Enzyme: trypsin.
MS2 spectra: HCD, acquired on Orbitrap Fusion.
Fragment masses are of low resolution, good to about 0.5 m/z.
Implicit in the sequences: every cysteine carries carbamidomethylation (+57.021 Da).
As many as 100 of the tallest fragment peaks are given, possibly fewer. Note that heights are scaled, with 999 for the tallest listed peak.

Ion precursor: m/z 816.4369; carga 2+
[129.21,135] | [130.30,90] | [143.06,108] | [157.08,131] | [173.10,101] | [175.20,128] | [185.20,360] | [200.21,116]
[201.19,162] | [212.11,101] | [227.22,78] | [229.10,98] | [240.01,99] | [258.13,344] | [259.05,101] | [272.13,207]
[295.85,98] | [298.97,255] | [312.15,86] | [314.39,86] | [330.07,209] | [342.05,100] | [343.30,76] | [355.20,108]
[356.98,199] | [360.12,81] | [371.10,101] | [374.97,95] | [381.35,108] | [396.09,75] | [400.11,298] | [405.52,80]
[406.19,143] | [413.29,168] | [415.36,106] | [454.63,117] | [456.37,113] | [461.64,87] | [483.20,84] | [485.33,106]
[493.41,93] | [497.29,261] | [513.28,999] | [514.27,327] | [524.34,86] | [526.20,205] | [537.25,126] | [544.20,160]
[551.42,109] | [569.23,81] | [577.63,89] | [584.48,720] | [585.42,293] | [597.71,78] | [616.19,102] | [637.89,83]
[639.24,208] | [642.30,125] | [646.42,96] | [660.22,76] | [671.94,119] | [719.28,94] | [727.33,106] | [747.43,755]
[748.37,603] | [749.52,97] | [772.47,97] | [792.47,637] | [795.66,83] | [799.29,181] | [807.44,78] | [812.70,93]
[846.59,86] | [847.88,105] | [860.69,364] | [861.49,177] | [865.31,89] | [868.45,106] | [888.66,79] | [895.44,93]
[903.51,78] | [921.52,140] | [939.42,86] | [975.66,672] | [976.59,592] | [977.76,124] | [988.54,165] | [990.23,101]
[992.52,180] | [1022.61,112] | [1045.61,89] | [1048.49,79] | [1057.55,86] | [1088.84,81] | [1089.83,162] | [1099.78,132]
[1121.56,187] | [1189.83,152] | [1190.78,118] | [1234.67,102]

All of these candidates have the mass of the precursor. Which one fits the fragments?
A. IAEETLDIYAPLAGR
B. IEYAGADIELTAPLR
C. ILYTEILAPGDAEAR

Option A, IAEETLDIYAPLAGR.

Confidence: firm, 99%
Explained peaks: 157.08 a2 or y1-H2O, 175.20 y1, 185.20 b2, 314.39 b3, 415.36 a4, 513.28 y5, 514.27 y5 iso1, 526.20 b5-H2O, 544.20 b5, 584.48 y6, 585.42 y6 iso1, 660.22 y12++, 747.43 y7, 772.47 b7, 807.44 p-H2O++, 860.69 y8, 975.66 y9, 1048.49 b9, 1088.84 y10, 1189.83 y11, 1190.78 y11 iso1